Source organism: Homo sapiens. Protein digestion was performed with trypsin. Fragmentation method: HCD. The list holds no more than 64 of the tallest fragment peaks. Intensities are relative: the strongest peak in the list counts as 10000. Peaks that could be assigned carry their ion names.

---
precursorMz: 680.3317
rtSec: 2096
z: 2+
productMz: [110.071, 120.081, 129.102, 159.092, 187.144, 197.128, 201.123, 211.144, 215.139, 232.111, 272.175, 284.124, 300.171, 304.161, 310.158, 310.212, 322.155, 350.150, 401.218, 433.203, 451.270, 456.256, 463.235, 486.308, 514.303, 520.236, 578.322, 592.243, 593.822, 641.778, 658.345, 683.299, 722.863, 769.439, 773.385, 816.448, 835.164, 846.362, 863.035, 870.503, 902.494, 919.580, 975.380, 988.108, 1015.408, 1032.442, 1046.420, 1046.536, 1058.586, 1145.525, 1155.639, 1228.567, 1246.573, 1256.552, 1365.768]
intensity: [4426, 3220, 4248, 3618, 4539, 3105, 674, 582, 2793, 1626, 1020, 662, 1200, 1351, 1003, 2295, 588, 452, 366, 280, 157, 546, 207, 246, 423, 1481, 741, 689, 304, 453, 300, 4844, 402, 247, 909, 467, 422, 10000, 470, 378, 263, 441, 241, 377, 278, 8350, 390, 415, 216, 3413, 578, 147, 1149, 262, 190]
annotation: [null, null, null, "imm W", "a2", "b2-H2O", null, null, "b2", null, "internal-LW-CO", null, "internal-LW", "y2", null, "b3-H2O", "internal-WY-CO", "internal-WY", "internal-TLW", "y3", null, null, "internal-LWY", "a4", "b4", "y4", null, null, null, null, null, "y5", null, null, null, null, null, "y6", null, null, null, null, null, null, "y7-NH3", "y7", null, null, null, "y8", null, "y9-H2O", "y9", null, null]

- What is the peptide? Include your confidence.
  LTLWYYSEER
Estimated probability: 99%

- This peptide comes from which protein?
  Extended synaptotagmin-1 (ESYT1, Q9BSJ8), residues 977 to 986.